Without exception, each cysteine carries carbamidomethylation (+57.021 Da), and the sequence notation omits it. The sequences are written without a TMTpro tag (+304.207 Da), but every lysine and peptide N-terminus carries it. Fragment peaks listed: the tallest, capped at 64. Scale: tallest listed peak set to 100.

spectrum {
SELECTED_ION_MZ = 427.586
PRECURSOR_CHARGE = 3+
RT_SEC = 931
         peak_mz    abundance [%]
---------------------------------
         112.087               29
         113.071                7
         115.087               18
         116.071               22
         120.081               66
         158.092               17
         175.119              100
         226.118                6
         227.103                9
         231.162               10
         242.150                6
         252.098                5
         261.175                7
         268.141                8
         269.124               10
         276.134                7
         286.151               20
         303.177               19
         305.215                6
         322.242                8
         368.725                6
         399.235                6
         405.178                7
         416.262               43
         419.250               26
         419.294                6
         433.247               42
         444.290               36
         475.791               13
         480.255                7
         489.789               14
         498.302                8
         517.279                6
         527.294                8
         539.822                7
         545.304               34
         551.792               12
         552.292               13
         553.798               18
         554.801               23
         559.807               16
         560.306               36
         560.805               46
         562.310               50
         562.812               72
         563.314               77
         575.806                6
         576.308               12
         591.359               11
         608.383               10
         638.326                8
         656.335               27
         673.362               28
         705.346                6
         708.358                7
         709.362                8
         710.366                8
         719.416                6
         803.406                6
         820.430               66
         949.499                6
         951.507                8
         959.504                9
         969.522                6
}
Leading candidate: RFQELQR
Probability: 99%
Modified residues: only the fixed ones
Calculated mass: 1279.7322 Da
Explained intensity: 48%
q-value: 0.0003
Taxon: Homo sapiens
Precursor neutral mass: 1279.736 Da
Residues the ladder does not order: none
Ions assigned:
mz,ion
112.087,imm. R-NH3
120.081,imm. F
158.092,y1-NH3
175.119,y1
231.162,b1(2+)
242.150,LQ internal
276.134,FQ internal
286.151,y2-NH3
303.177,y2
305.215,cleaved tag
368.725,b3(2+)
399.235,y3-NH3
405.178,FQE internal
416.262,y3
433.247,b4(2+)
489.789,b5(2+)
527.294,y4-H2O
545.304,y4
591.359,b2-NH3
608.383,b2
656.335,y5-NH3
673.362,y5
719.416,b3-NH3
803.406,y6-NH3
820.430,y6

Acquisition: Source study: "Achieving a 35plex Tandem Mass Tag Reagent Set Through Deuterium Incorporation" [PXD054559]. Sample species: Homo sapiens. Sample details: material: cells. Proteolysis was carried out with trypsin. Fragmentation type: HCD.